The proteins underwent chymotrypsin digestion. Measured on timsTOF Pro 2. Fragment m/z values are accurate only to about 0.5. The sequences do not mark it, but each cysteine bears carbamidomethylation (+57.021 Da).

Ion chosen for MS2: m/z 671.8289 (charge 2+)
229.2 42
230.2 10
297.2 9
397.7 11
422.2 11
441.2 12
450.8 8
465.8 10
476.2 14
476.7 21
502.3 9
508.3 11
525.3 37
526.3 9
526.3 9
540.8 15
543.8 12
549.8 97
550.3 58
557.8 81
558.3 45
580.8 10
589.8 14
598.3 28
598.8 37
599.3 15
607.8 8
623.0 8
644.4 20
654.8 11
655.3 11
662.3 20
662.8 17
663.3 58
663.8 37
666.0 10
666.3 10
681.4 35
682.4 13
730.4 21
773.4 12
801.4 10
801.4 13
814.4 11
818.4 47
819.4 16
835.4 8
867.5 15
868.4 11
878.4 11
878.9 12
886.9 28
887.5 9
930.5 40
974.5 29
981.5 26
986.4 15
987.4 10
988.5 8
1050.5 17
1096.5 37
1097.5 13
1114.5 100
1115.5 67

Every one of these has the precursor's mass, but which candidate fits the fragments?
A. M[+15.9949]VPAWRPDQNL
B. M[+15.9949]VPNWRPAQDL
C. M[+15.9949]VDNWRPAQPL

C
Number of matched b and y ions: 3 for A, 3 for B and 13 for C.

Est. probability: 99%
Fragment annotation: 229.2 [y_2], 525.3 [y_5], 681.4 [y_6], 867.5 [y_7], 981.5 [y_8], 1096.5 [y_9], 598.8 [y_10^2], 476.2 [b_4], 662.3 [b_5], 818.4 [b_6], 986.4 [b_8], 1114.5 [b_9], 557.8 [b_9^2], 508.3 [y_5-17], 801.4 [b_6-17], 887.5 [a_7], 662.8 [p-18^2], 526.3 [y_5 isotope], 682.4 [y_6 isotope], 819.4 [b_6 isotope], 868.4 [y_7 isotope], 987.4 [b_8 isotope], 1097.5 [y_9 isotope], 1115.5 [b_9 isotope]